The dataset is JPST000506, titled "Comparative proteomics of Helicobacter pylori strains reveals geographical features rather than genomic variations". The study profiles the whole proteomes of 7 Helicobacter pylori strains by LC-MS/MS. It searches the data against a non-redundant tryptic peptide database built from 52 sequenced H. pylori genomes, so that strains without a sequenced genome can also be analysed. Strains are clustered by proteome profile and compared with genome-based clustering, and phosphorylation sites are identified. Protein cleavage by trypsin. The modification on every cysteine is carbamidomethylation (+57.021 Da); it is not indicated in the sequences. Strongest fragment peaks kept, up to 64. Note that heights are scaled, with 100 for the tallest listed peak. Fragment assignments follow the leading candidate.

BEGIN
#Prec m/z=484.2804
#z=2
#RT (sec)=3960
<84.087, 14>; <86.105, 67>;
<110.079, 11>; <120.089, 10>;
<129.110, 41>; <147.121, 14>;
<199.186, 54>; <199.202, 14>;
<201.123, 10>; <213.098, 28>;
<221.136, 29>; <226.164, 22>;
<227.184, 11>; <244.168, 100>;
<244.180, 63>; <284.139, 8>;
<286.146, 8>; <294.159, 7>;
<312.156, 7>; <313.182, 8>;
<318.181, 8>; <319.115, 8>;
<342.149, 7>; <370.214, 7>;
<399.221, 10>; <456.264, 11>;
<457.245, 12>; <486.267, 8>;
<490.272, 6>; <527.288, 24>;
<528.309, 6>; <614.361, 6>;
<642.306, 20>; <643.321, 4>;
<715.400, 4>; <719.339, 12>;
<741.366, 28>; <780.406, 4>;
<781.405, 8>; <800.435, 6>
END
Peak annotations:
m/z 244.17: y2
m/z 527.29: y5
m/z 642.31: y6
m/z 741.37: y7
m/z 399.22: internal-IVDA
Assignment: LIVDAPDPK
Posterior probability: 99%
Modified residues: none
Chemical formula: C44H74N10O14
Calculated monoisotopic mass: 966.5386 Da
Precursor mass error: +7.9 ppm
Intensity explained: 25%
Bond coverage: 4 of 8
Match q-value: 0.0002
Observed mass: 966.546 Da
Residues whose order the peaks leave open: A5-D7, P8-K9